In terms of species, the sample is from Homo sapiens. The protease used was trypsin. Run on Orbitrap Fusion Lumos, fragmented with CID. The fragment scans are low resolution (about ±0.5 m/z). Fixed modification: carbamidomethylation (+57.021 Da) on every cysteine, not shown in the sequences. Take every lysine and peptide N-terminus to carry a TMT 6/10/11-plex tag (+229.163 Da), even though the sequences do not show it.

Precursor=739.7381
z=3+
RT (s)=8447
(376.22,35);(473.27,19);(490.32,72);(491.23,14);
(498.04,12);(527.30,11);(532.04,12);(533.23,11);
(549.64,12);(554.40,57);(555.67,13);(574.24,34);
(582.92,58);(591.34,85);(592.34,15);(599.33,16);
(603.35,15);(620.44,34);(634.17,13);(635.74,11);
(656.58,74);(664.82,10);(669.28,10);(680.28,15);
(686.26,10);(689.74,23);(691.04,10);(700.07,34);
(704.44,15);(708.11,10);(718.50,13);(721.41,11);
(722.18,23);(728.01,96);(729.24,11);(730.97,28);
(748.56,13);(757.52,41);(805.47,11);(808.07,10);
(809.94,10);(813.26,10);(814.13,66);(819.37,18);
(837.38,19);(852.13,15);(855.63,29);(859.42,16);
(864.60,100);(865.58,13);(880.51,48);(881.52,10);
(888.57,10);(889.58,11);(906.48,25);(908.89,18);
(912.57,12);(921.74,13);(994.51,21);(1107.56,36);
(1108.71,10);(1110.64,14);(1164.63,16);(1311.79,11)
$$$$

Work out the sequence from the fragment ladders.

Neutral mass 2216.192 Da (precursor m/z 739.7381, 3+).

y ladder from the C-terminus, baseline water + proton = 19.018:
y1 376.22: +357.20 = K(+229.16)
y2 490.32: +114.10 = N
y3 591.34: +101.02 = T
y4 704.44: +113.10 = L/I
y5 819.37: +114.93 = D
y6 906.48: +87.11 = S
y8 1110.64: +204.16 = perhaps F + G, or G + M(+15.99) (order unknown)
Remainder from the last y ion to MH+: 1106.56 = a stretch that the mass alone does not identify

b ions: N-terminus first, starting mass one proton (1.007):
b(n) 680.28: +679.27 = a stretch that the mass alone does not identify
b(n) 880.51: +200.23 = perhaps A + E, or L/I + S, or T + V (order unknown)
b(n) 994.51: +114.00 = N
b(n) 1107.56: +113.05 = L/I
b(n) 1164.63: +57.07 = G
b(n) 1311.79: +147.16 = F

Putting the steps together: (679.27 Da)(200.23 Da)NLGFSDLTNK. This is not a full sequence. Each L may be isoleucine.

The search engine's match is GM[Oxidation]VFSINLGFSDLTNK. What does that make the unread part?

679.27: [TMT6plex]-GM[Oxidation]VF, 679.357 by calculation
200.23: SI, 200.116 by calculation
Calculated mass 2216.192 Da; observed 2216.192 Da.

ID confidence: 0.99
Peaks accounted for: 376.22 = y1 | 490.32 = y2 | 591.34 = y3 | 704.44 = y4 | 819.37 = y5 | 906.48 = y6 | 527.30 = y7++ | 1110.64 = y8 | 555.67 = y8++ | 669.28 = y10++ | 680.28 = b4 | 880.51 = b6 | 994.51 = b7 | 1107.56 = b8 | 554.40 = b8++ | 1164.63 = b9 | 582.92 = b9++ | 1311.79 = b10 | 656.58 = b10++ | 700.07 = b11++ | 757.52 = b12++ | 814.13 = b13++ | 864.60 = b14++ | 921.74 = b15++ | 473.27 = y2-NH3 | 691.04 = b11-H2O++ | 748.56 = b12-H2O++ | 855.63 = b14-H2O++ | 912.57 = b15-H2O++ | 491.23 = y2 iso1 | 592.34 = y3 iso1 | 881.52 = b6 iso1 | 1108.71 = b8 iso1